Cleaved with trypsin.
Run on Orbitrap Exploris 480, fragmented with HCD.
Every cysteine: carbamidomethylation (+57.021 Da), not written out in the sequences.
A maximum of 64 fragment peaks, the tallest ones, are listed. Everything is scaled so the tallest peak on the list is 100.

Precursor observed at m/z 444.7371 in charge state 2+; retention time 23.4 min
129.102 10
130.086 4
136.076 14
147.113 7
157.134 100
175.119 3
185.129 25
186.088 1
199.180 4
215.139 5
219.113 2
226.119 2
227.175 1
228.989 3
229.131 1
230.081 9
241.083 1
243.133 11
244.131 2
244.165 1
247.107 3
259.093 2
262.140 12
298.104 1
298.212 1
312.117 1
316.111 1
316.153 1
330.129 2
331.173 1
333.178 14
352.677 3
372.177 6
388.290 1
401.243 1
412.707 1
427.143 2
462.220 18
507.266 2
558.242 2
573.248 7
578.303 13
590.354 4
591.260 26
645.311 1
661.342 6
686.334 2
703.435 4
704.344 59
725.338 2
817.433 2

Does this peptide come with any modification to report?
None.

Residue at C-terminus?
K = lysine.

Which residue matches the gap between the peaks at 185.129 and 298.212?
Observed 113.083, residue mass 113.084, matched to leucine or isoleucine (L/I).

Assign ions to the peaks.
y1 147.113 | y2 262.140 | y3 333.178 | y4 462.220 | y5 591.260 | y6 704.344 | y6++ 352.677 | b2 185.129 | b3 298.212 | y1-H2O 129.102 | y1-NH3 130.086 | y2-H2O 244.131 | y3-NH3 316.153 | y5-H2O 573.248 | y6-H2O 686.334 | a2 157.134 | int LE-CO 215.139 | int EE-H2O 241.083 | int LE 243.133 | int EE 259.093 | int EEA-H2O 312.117 | int EEA 330.129 | int LEE 372.177

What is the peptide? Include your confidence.
IALEEADK
Estimated probability: 0.98
Close rivals: none

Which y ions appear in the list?
y1, y2, y3, y4, y5 and y6.

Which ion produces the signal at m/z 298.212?
Ion b3 is the peak at m/z 298.212: the first 3 residues (IAL), charge 1+.

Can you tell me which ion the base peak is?
m/z 157.134 = a2; the first 2 residues (IA), charge 1+, minus CO.

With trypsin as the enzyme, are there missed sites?
Zero.